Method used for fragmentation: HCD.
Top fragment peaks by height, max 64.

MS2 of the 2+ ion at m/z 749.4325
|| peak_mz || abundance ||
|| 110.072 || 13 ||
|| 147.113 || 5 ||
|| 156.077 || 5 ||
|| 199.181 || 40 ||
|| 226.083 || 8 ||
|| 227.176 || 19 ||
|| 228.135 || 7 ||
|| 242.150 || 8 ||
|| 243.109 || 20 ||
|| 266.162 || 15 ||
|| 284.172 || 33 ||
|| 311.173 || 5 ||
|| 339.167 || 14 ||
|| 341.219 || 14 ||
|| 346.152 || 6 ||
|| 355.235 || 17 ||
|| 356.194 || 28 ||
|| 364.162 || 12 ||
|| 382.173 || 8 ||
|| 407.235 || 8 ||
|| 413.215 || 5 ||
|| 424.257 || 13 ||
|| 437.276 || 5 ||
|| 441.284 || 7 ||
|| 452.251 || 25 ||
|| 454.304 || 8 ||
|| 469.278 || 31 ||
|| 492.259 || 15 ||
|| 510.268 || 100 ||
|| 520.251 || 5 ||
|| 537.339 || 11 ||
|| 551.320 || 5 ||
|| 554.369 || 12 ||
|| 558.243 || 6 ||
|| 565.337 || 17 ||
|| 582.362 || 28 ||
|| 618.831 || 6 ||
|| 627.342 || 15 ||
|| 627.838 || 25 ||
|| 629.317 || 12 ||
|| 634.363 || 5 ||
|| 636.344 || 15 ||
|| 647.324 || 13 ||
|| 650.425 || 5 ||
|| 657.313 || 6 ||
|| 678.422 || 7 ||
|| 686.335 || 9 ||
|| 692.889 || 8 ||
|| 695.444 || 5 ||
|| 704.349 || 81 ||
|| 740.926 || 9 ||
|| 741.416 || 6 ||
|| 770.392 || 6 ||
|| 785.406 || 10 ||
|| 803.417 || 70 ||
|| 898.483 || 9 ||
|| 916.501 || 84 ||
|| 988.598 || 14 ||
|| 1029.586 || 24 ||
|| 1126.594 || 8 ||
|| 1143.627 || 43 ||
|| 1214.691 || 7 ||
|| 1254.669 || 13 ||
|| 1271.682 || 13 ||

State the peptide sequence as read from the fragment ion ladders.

Precursor m/z 749.4325, charge 2+, neutral mass 1496.850 Da.

Take water plus a proton (19.018) as the start and read the y series from the C-terminus:
y1 147.113: +128.095 = K
y2 284.172: +137.059 = H
y3 413.215: +129.043 = E
y4 510.268: +97.053 = P
y5 647.324: +137.056 = H
y6 704.349: +57.025 = G
y7 803.417: +99.068 = V
y8 916.501: +113.084 = L/I
y9 1029.586: +113.085 = L/I
y10 1143.627: +114.041 = N
y11 1271.682: +128.055 = Q
The gap from the last y ion to the whole peptide (MH+) is 226.18, which corresponds to a gap consistent with L/I + L/I

Reading from the N-terminal end, the b series starts at a proton (1.007):
b2 227.176: +226.169 = a gap consistent with L/I + L/I
b3 355.235: +128.059 = Q
b4 469.278: +114.043 = N
b5 582.362: +113.084 = L/I
b6 695.444: +113.082 = L/I
b(n) 988.598: +293.154 = possibly H + R (order not shown)
b(n) 1214.691: +226.093 = possibly E + P (order not shown)
How far from the last b ion to MH+ minus water? 265.16 = possibly H + K (order not shown)

That gives {226.169}QNLLVGHPEHK; these steps do not settle the rest. Leu and Ile weigh the same, so both are written L.

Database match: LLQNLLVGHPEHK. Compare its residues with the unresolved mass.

226.169: LL, 226.168 by calculation
Calculated mass 1496.846 Da; observed 1496.850 Da.

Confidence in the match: very high, 99%
Peaks accounted for: 510.268 is y4, 916.501 is y8, 704.349 is y6, 803.417 is y7, 1143.627 is y10, 199.181 is a2, 284.172 is y2, 469.278 is b4, 582.362 is b5, 356.194 is internal LQN, 627.838 is y11-NH3²⁺, 452.251 is b4-NH3, 1029.586 is y9, 243.109 is internal QN, 227.176 is b2, 565.337 is b5-NH3, 355.235 is b3, 636.344 is y11²⁺, 492.259 is y4-H2O, 266.162 is y2-H2O, 627.342 is y11-H2O²⁺, 988.598 is b9, 341.219 is internal NLL, 1271.682 is y11, 1254.669 is y11-NH3, 647.324 is y5, 110.072 is immonium H, 629.317 is y5-H2O, 554.369 is a5, 364.162 is internal HPE, 785.406 is y7-H2O, 740.926 is parent-NH3²⁺, 686.335 is y6-H2O, 898.483 is y8-H2O, 242.150 is internal LQ, 1126.594 is y10-NH3, 692.889 is y12²⁺, 228.135 is internal NL, 441.284 is a4, 1214.691 is b11, 678.422 is b6-NH3, 346.152 is internal HPE-H2O, 147.113 is y1, 695.444 is b6, 413.215 is y3